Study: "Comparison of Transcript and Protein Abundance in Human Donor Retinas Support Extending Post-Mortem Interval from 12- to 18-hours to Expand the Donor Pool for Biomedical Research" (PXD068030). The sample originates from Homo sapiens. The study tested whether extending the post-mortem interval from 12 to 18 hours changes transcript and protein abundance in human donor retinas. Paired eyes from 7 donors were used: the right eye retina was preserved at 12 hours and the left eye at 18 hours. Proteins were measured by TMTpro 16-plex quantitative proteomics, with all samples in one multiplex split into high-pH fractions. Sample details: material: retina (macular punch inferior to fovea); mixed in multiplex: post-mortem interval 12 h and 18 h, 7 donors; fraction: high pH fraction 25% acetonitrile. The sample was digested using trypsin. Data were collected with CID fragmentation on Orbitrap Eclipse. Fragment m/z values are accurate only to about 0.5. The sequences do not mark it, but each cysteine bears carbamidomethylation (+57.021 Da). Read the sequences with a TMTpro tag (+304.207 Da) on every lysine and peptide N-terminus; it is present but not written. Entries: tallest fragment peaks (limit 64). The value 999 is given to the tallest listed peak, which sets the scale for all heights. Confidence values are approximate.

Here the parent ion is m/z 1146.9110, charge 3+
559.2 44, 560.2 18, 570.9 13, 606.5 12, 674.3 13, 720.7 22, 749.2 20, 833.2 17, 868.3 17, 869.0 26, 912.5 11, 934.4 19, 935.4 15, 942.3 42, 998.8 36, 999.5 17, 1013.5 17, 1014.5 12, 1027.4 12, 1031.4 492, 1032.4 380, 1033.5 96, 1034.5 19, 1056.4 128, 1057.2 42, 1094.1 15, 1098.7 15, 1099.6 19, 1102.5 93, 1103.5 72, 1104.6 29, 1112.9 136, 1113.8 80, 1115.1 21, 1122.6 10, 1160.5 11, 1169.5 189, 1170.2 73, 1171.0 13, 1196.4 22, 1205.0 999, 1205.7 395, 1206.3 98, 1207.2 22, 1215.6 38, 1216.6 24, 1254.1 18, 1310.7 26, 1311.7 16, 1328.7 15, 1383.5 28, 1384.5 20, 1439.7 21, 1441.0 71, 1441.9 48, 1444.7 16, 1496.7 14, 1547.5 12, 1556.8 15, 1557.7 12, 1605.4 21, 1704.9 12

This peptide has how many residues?
The peptide has 29 residues.

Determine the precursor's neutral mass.
Take the m/z, subtract 1.00728, multiply what remains by 3, and you get 3437.711 Da.

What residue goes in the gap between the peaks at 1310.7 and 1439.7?
The residue mass of glutamate (E) is 129.0, which matches the gap of 129.0.

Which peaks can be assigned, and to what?
559.2 is y5; 1031.4 is y9; 1102.5 is y10; 1215.6 is y11; 1556.8 is y14; 1310.7 is b9; 1439.7 is b10; 942.3 is b15^2; 998.8 is b16^2; 1112.9 is b18^2; 1169.5 is b19^2; 1205.0 is b20^2; 1383.5 is b23^2; 1441.0 is b24^2; 560.2 is y5 iso1; 1032.4 is y9 iso1; 1103.5 is y10 iso1; 1216.6 is y11 iso1; 1311.7 is b9 iso1; 1557.7 is y14 iso1

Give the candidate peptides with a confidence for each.
DNLHQIDAVEGPAAFLDILAPPYDPDDGR - very high

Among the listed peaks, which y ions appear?
y5, y9, y10, y11 and y14.

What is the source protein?
2-aminoethanethiol dioxygenase (ADO, Q96SZ5), residues 190 to 218.